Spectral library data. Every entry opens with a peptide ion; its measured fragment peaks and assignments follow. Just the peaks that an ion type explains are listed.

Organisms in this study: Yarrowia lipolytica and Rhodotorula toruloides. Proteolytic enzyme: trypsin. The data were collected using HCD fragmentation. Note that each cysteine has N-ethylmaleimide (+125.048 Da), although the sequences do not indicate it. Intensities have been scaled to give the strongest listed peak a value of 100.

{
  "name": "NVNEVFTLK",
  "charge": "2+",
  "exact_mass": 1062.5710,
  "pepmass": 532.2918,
  "mz": [147.112, 186.122, 214.117, 244.092, 260.195, 311.134, 328.160, 343.160, 361.243, 457.203, 475.270, 508.311, 523.285, 523.778, 607.380, 718.411, 736.422, 832.454, 833.438, 850.464, 949.532],
  "intensity": [3, 73, 20, 3, 2, 1, 2, 4, 7, 2, 2, 11, 1, 4, 9, 2, 12, 3, 6, 100, 3],
  "ion": ["y1", "a2", "b2", "int(NE)", "y2", "b3-NH3", "b3", "int(VNE)", "y3", "b4", "y8++", "y4", "prec-H2O++", "prec-NH3++", "y5", "y6-H2O", "y6", "y7-H2O", "y7-NH3", "y7", "y8"]
}
Posterior probability: 0.99

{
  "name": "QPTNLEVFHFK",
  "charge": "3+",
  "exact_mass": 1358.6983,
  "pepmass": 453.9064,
  "mz": [110.070, 120.080, 209.091, 216.097, 285.134, 294.180, 339.191, 384.202, 394.707, 423.197, 424.183, 431.238, 447.902, 460.255, 536.282, 537.271, 559.289, 578.308, 665.325, 677.377, 788.406, 806.418, 919.500],
  "intensity": [32, 24, 45, 19, 37, 35, 19, 20, 34, 85, 18, 42, 56, 21, 56, 19, 16, 74, 42, 100, 24, 54, 18],
  "ion": ["immonium H", "immonium F", "b2-NH3", "int(TN)", "int(FH)", "y2", "y5++", "int(VFH)", "y6-H2O++", "b4-H2O", "b4-NH3", "y3", "prec-H2O+++", "y7++", "b5-H2O", "b5-NH3", "y9-NH3++", "y4", "b6-H2O", "y5", "y6-H2O", "y6", "y7"]
}
Posterior probability: 0.99

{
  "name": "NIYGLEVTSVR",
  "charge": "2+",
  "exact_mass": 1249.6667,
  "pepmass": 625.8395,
  "mz": [136.075, 175.119, 200.139, 221.091, 228.134, 334.175, 361.220, 391.198, 448.220, 462.267, 463.219, 512.276, 561.334, 690.377, 803.461, 860.482, 1023.545],
  "intensity": [7, 2, 65, 1, 19, 2, 3, 6, 3, 7, 1, 5, 10, 19, 8, 44, 100],
  "ion": ["immonium Y", "y1", "a2", "int(YG)", "b2", "int(IYG)", "y3", "b3", "b4", "y4", "int(YGLE)", "y9++", "y5", "y6", "y7", "y8", "y9"]
}
Posterior probability: 0.99

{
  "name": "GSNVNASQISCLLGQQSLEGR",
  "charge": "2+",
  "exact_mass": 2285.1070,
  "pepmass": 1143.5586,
  "mz": [232.139, 259.103, 330.176, 358.171, 361.182, 455.188, 472.215, 474.268, 526.225, 543.252, 561.298, 613.256, 630.287, 689.359, 740.331, 741.319, 758.340, 817.415, 853.418, 854.401, 857.411, 871.426, 874.437, 987.522, 1100.602, 1134.559, 1135.054, 1299.600, 1328.663, 1412.689, 1415.695, 1528.777, 1656.839, 1743.867, 1814.903, 1928.954],
  "intensity": [20, 8, 11, 11, 14, 5, 4, 8, 13, 16, 17, 5, 8, 14, 5, 5, 7, 12, 5, 10, 5, 15, 78, 33, 15, 5, 8, 5, 27, 6, 100, 40, 21, 36, 17, 12],
  "ion": ["y2", "b3", "a4", "b4", "y3", "b5-NH3", "b5", "y4", "b6-NH3", "b6", "y5", "b7-NH3", "b7", "y6", "b8-H2O", "b8-NH3", "b8", "y7", "b9-H2O", "b9-NH3", "y8-NH3", "b9", "y8", "y9", "y10", "prec-H2O++", "prec-NH3++", "b12", "y11", "b13", "y12", "y13", "y14", "y15", "y16", "y17"]
}
Posterior probability: 0.99

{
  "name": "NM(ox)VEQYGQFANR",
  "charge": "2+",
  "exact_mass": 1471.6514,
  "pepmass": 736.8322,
  "mz": [175.118, 198.086, 245.061, 262.085, 297.157, 361.155, 490.196, 507.267, 855.411, 966.436, 983.472, 1094.493, 1112.517, 1211.583],
  "intensity": [46, 11, 11, 90, 14, 23, 10, 22, 68, 11, 64, 16, 100, 86],
  "ion": ["y1", "b2-CH4SO", "b2-NH3", "b2", "b3-CH4SO", "b3", "b4", "y4", "y7", "y8-NH3", "y8", "y9-H2O", "y9", "y10"]
}
Posterior probability: 0.99